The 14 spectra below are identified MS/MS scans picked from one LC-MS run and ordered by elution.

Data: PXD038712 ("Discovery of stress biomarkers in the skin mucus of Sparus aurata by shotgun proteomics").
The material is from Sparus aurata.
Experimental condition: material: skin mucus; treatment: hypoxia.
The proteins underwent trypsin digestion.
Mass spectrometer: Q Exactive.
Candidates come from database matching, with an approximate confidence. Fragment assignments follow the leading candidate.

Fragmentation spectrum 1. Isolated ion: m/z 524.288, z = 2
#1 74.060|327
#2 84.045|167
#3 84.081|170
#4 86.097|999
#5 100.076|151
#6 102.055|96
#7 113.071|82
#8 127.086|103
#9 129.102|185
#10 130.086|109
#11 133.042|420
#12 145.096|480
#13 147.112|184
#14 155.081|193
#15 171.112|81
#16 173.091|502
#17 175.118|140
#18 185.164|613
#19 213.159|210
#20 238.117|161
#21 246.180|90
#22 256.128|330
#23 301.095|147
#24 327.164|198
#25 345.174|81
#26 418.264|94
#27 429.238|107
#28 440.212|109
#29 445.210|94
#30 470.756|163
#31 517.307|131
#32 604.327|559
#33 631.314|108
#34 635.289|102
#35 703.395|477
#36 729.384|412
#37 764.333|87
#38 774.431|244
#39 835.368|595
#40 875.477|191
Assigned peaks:
74.060 → imm(T)
84.045 → imm(E-H2O)
84.081 → imm(K-NH3)
102.055 → imm(E)
129.102 → y_1-H2O
130.086 → y_1-NH3
145.096 → a_2
147.112 → y_1
155.081 → b_2-H2O
173.091 → b_2
246.180 → y_2
256.128 → b_3-H2O
327.164 → b_4-H2O
345.174 → b_4
418.264 → y_4
429.238 → y_9-H2O^2
604.327 → y_6
703.395 → y_7
774.431 → y_8
875.477 → y_9
Possible peptides: {"ATTAVGEATVK": 0.99}

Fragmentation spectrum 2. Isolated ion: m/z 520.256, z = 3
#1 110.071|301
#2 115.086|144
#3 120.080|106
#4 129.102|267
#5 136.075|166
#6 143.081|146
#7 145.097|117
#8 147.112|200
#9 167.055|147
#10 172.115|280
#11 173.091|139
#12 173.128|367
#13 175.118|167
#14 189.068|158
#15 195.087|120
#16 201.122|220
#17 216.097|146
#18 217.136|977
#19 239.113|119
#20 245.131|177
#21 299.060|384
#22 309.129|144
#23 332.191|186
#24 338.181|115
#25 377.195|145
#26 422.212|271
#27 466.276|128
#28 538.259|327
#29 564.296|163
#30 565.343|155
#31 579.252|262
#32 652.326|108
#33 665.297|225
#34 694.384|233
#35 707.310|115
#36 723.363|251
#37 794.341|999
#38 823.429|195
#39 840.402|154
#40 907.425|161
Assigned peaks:
110.071 → imm(H)
129.102 → y_1-H2O
136.075 → imm(Y)
147.112 → y_1
195.087 → b_2
309.129 → b_3
422.212 → b_4
466.276 → y_3
565.343 → y_4
665.297 → b_6
694.384 → y_5
823.429 → y_6
Possible peptides: {"HGNIQDAEEVYRK": 0.99}

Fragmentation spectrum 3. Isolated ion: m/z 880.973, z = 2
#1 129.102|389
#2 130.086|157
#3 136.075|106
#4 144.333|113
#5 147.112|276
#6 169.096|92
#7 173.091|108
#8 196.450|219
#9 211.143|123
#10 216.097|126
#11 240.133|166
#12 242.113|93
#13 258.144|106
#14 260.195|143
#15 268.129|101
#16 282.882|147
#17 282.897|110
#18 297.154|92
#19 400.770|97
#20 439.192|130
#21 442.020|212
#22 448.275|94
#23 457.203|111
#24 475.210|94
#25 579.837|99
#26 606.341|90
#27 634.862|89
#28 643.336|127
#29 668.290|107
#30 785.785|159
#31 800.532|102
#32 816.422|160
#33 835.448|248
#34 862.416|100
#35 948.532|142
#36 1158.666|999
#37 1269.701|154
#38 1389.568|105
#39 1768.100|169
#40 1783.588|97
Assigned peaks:
129.102 → y_1-H2O
130.086 → y_1-NH3
147.112 → y_1
173.091 → b_2
211.143 → internal-PI
216.097 → internal-SQ
242.113 → b_3-H2O
448.275 → y_4
457.203 → b_5-H2O
475.210 → b_5
579.837 → y_11^2
606.341 → y_6
634.862 → y_12-H2O^2
835.448 → y_8
948.532 → y_9
1158.666 → y_11
1269.701 → y_12-NH3
Possible peptides: {"TASSQQPIITQSATVTK": 0.99}

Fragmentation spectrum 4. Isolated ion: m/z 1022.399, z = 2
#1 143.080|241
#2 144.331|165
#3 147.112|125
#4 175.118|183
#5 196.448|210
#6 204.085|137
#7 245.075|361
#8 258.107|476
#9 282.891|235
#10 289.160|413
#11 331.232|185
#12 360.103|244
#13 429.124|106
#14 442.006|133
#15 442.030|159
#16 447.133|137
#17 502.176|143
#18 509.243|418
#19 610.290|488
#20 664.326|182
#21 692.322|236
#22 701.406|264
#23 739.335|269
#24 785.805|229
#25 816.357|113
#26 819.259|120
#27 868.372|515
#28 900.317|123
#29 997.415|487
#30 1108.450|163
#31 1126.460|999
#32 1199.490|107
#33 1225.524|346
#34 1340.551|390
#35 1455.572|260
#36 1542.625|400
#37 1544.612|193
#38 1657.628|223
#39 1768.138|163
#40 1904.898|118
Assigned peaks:
143.080 → b_2
175.118 → y_1
245.075 → internal-DE
258.107 → b_3
289.160 → y_3
360.103 → internal-DED
447.133 → internal-DEDS
502.176 → b_5
509.243 → y_5
610.290 → y_6
739.335 → y_7
819.259 → b_8
868.372 → y_8
900.317 → b_9-H2O
997.415 → y_9
1108.450 → y_10-H2O
1126.460 → y_10
1225.524 → y_11
1340.551 → y_12
1455.572 → y_13
1657.628 → y_15
Possible peptides: {"AADEDSDDVEEEETGYGGR": 0.99}

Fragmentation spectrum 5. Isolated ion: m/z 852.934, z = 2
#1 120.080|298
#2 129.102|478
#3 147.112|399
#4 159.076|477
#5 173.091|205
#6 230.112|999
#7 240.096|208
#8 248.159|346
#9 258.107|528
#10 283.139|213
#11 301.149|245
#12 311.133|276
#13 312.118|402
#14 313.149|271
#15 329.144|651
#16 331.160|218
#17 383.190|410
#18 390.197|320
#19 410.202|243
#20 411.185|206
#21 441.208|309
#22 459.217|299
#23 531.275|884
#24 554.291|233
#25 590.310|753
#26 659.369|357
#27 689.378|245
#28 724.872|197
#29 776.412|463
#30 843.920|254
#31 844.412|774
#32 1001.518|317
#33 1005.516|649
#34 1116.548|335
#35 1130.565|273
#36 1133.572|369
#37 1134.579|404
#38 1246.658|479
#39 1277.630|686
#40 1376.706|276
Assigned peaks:
129.102 → y_1-H2O
147.112 → y_1
159.076 → b_2
173.091 → internal-AT
230.112 → b_3
283.139 → internal-ATQ-H2O
301.149 → internal-ATQ
313.149 → b_4-H2O
331.160 → b_4
390.197 → y_3
441.208 → b_5-H2O
459.217 → b_5
554.291 → b_6-H2O
590.310 → y_5
689.378 → y_6
776.412 → y_7
1005.516 → y_9
1116.548 → y_10-NH3
1133.572 → y_10
1134.579 → y_10 isotope
1246.658 → y_11
Possible peptides: {"SAATQLQTQSVSLNEK": 0.90}

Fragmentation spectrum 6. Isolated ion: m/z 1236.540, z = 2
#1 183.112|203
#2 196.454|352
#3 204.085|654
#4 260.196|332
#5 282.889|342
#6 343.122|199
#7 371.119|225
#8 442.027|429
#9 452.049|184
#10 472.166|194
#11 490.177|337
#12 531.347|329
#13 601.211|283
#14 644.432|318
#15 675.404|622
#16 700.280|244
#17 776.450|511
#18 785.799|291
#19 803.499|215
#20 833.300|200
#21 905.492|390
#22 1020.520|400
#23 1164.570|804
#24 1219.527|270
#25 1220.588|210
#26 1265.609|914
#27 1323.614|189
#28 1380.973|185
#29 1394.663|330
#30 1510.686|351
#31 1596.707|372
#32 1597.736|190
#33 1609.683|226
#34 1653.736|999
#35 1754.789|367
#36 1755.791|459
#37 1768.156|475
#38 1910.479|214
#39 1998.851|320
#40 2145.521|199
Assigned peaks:
183.112 → b_2-H2O
260.196 → y_2
531.347 → y_5
675.404 → y_7
700.280 → b_7-H2O
776.450 → y_8
905.492 → y_9
1020.520 → y_10
1164.570 → y_12
1265.609 → y_13
1394.663 → y_14
1596.707 → y_16
1653.736 → y_17
1754.789 → y_18
1755.791 → y_18 isotope
1998.851 → y_20
Possible peptides: {"VTEGSDETGSDETGSDETGSGTLLK": 0.99}

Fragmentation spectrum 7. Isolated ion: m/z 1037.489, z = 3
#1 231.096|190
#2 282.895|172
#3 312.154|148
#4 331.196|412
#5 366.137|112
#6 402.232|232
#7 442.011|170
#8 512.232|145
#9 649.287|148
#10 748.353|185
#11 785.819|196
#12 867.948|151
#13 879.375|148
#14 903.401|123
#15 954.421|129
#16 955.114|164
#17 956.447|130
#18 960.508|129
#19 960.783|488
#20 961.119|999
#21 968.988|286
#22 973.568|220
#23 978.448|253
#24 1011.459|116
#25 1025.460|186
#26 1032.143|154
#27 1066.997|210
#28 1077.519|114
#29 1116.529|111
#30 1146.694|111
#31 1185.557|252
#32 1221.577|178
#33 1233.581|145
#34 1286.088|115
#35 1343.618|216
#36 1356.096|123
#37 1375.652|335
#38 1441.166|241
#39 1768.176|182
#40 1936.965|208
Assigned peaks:
231.096 → b_2
312.154 → internal-PVD
331.196 → y_3
402.232 → y_4
512.232 → internal-PVDEA
649.287 → internal-PVDEAH
879.375 → b_8
903.401 → y_18^2
954.421 → y_9
960.783 → y_28^3
961.119 → y_28^3 isotope
978.448 → b_9
1025.460 → y_10
1066.997 → y_21^2
1116.529 → y_22^2
Possible peptides: {"TEPVDEAHVLVDSTAAANHQAAHNDDAPSK": 0.90}

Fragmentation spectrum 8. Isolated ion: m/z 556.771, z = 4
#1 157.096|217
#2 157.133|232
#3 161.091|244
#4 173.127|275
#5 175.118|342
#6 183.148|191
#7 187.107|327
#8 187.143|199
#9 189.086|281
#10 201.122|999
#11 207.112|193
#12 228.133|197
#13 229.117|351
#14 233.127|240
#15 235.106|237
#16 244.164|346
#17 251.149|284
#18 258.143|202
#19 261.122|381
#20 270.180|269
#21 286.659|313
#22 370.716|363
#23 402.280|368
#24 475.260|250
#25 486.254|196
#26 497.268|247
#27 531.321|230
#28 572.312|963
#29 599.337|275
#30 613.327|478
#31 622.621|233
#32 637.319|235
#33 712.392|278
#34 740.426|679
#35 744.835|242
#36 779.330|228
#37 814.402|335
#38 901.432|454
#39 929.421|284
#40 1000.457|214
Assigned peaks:
201.122 → a_2
229.117 → b_2
402.280 → y_3
531.321 → y_4
744.835 → y_12^2
Possible peptides: {"DLIHTGVANDHEEDFEVRK": 0.90}

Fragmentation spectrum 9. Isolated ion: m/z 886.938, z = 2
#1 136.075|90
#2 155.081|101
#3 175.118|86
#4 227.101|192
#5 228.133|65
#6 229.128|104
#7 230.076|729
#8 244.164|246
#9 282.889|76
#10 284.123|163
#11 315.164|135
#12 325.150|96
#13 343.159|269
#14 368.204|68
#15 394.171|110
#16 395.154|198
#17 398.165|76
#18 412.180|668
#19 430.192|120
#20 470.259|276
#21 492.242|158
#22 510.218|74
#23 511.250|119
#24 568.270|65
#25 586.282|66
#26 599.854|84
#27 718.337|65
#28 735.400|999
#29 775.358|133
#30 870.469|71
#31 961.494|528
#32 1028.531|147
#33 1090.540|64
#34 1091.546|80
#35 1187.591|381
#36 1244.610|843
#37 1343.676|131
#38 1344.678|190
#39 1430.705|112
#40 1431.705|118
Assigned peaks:
155.081 → internal-GP
227.101 → internal-PE
228.133 → internal-NL
230.076 → b_2
244.164 → y_2
284.123 → internal-GPE
315.164 → a_3
325.150 → b_3-H2O
343.159 → b_3
412.180 → b_4-H2O
430.192 → b_4
470.259 → y_4
492.242 → internal-PEPPA
511.250 → b_5-H2O
568.270 → b_6-H2O
586.282 → b_6
735.400 → y_7
961.494 → y_9
1090.540 → y_10
1091.546 → y_10 isotope
1187.591 → y_11
1244.610 → y_12
1343.676 → y_13
1344.678 → y_13 isotope
1430.705 → y_14
1431.705 → y_14 isotope
Possible peptides: {"DNLSVGPEPEPPAPEPK": 0.99}

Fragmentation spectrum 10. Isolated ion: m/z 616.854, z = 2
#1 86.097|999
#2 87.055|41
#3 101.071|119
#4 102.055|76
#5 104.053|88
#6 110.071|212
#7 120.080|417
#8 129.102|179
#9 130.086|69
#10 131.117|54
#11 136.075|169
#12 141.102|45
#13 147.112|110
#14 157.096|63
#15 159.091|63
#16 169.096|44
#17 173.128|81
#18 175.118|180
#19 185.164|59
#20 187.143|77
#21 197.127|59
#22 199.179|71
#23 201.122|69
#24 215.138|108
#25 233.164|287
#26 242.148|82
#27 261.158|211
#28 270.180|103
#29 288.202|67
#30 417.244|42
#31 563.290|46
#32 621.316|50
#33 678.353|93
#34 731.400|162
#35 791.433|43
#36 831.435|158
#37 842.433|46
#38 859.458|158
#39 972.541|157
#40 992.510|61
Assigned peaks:
86.097 → imm(L/I)
87.055 → imm(N)
101.071 → imm(Q)
102.055 → imm(E)
120.080 → imm(F)
173.128 → internal-TV-CO
175.118 → y_1
201.122 → internal-TV
233.164 → a_2
242.148 → internal-LQ
261.158 → b_2
288.202 → y_2
417.244 → y_3
731.400 → y_6
842.433 → y_7-NH3
859.458 → y_7
972.541 → y_8
Possible peptides: {"FLLQNTVELR": 0.99}

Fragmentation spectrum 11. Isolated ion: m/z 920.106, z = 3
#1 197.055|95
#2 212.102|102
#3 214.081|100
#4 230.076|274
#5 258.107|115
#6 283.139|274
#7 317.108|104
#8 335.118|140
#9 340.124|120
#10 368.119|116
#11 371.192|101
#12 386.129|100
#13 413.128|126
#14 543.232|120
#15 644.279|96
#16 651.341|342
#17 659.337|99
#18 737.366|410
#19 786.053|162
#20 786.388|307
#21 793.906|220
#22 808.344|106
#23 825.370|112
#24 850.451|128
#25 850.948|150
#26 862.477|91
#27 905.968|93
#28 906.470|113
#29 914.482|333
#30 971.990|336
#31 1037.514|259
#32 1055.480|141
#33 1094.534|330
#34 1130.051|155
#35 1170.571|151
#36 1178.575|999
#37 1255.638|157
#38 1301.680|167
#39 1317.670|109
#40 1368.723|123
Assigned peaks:
212.102 → internal-NP
214.081 → b_3-H2O
230.076 → internal-GDG
283.139 → internal-NPA
317.108 → internal-GDGS
386.129 → b_5-NH3
651.341 → y_12^2
737.366 → y_14^2
793.906 → y_15^2
850.451 → y_16^2
850.948 → y_16^2 isotope
905.968 → y_17-NH3^2
906.470 → y_17-NH3^2 isotope
914.482 → y_17^2
971.990 → y_18^2
1037.514 → y_19^2
1094.534 → y_20^2
1130.051 → y_21^2
1178.575 → y_22^2
1301.680 → y_12
Possible peptides: {"GSSGNPANMDQLLGDGSLAESTPLRDR": 0.90}

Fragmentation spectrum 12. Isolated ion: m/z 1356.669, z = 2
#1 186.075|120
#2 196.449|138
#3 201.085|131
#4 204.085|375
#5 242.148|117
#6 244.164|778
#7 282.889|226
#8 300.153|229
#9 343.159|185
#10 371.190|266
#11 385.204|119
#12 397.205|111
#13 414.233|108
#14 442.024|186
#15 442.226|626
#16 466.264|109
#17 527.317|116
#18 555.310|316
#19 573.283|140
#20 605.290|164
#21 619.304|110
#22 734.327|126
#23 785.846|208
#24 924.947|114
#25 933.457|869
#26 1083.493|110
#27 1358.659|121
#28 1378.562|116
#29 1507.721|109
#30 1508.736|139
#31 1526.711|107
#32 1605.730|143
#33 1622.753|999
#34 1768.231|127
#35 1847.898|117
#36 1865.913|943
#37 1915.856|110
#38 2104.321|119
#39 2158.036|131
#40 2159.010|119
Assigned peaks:
201.085 → b_2
242.148 → internal-VAA
244.164 → y_2
300.153 → b_3
371.190 → b_4
414.233 → a_5
442.226 → b_5
527.317 → a_6
555.310 → b_6
573.283 → y_5
924.947 → y_17-NH3^2
933.457 → y_17^2
1358.659 → y_12
1526.711 → y_14-NH3
1847.898 → y_17-H2O
1865.913 → y_17
Possible peptides: {"AEVAAIYEPPQNATQNSLELVDDPK": 0.90}

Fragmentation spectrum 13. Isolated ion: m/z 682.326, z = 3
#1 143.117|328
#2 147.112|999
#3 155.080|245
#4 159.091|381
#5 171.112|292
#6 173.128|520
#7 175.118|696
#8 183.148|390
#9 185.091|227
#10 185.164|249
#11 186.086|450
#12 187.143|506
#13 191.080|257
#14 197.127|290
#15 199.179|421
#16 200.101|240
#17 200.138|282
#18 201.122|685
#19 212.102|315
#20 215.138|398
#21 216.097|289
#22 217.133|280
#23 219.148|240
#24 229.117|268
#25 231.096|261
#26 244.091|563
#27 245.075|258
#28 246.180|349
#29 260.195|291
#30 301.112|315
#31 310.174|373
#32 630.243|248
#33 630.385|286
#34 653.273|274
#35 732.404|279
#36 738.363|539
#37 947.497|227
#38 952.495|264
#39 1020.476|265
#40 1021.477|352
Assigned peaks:
147.112 → y_1
246.180 → y_2
653.273 → b_5
738.363 → y_6
952.495 → y_8
Possible peptides: {"MPFYNPGGTQTLTEFDVK": 0.90}

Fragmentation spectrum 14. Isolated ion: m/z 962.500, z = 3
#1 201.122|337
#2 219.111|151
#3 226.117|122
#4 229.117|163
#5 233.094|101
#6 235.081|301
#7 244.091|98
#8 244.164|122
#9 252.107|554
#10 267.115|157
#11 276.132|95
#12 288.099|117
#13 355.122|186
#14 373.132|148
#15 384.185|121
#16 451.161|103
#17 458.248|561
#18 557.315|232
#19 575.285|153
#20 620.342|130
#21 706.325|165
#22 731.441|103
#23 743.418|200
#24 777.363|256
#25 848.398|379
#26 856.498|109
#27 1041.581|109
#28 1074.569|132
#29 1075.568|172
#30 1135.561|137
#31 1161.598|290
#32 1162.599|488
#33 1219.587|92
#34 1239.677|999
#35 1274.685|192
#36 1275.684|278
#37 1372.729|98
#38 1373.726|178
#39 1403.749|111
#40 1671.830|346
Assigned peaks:
233.094 → b_2
384.185 → internal-PTGQ
458.248 → y_3
557.315 → y_4
620.342 → y_11^2
743.418 → y_6
856.498 → y_7
1041.581 → y_9
1161.598 → y_22-NH3^2
1219.587 → b_12
1239.677 → y_11
Possible peptides: {"TMVNTITGSTNVGEQLPTGQLSVVPWR": 0.90}